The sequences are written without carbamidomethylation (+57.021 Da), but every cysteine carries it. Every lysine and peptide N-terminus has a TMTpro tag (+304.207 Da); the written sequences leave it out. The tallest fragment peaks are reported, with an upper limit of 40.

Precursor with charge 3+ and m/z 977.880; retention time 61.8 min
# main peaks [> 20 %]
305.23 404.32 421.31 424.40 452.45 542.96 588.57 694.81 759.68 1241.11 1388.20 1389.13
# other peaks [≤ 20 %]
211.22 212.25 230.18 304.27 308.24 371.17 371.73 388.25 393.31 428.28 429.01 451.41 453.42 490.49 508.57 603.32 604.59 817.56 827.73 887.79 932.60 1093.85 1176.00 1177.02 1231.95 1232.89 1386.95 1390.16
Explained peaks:
y4: 817.56
y7 +LMN: 1176.00
y7++: 588.57
y9 +PD: 1388.20
y9++: 694.81
y19++: 1241.11
y19+++: 827.73
b1 +F: 452.45
b4 +PPL: 759.68
y19-H2O++: 1231.95
a1: 424.40
b1 13C: 453.42
y7 13C: 1177.02
y9 13C: 1389.13
Putative peptide: FPPLISINENDPDLMNPIKR (strong)
Calculated mass: 2930.6185 Da
Matched intensity: 53%
Bond coverage: 5 of 19
Order taken from the database: P2-L4, I5-D11, P12-D13, L14-N16, P17-R20

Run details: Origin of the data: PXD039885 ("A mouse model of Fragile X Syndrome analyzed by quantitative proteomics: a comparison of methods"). The sample was sourced from Mus musculus. Sample details: material: cerebellum; tmt mix: wild type and Fmr1 knockout. Proteolysis: trypsin. Recorded with HCD fragmentation (instrument: Orbitrap Eclipse). The fragment scans are low resolution (about ±0.5 m/z).